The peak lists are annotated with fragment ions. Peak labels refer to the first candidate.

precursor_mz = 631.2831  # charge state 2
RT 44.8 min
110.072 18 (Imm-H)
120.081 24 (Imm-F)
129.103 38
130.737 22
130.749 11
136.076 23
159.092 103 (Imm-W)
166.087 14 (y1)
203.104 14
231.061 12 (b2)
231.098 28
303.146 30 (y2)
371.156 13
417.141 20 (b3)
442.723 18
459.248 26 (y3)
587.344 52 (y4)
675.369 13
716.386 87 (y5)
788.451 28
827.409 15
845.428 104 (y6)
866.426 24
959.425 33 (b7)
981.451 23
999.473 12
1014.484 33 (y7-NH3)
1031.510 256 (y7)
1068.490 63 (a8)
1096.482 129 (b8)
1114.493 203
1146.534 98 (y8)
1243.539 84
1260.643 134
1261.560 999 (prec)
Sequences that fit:
1) DDWEEKRHF: 99%
Modified residues: none; Monoisotopic mass: 1260.5523 Da; Precursor mass error: -0.6 ppm; Explained intensity: 75%; Source protein: Matrin-3 (MATR3, P43243); Location: 176-184; Protein's organism: Homo sapiens; Measured neutral mass: 1260.552 Da; Residues the ladder does not order: none

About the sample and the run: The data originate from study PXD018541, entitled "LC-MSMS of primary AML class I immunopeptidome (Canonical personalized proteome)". Source species: Homo sapiens. The sample: material: xenograft tumor from NSG mouse; clinical group: acute myeloid leukemia; extract: MHC class I peptides. Data were acquired on peptides that had not been treated with a protease. Tandem mass spectra were obtained on Q Exactive HF.